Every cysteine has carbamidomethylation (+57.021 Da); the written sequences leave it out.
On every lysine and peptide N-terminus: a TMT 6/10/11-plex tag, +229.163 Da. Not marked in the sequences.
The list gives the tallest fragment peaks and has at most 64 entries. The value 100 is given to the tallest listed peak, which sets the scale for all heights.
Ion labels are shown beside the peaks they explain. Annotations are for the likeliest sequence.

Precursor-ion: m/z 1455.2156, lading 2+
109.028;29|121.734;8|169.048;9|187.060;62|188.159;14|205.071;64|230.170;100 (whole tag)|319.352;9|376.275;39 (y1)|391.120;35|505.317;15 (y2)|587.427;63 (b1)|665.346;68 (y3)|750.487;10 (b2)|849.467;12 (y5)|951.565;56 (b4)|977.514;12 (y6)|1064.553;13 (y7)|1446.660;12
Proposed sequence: KYSNPSNCYSGESQAICEK, probability 99%
Mods: only the fixed ones | Formula: C115[13C]12H200N29[15N]3O41S2 | Monoisotopic mass: 2908.4304 Da | Precursor error: -4.7 ppm | Backbone bonds with an ion: 9 of 18 | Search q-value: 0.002 | Source protein: Alpha-2-macroglobulin (A2M, A0ABI7YCN6) | Protein positions: 260-278 | Taxon: Felis catus | Neutral mass: 2908.417 Da

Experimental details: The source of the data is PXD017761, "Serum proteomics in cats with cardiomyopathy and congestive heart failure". Sample organism: Felis catus. Sample details: material: serum. Proteins were digested with trypsin. MS instrument: Q Exactive.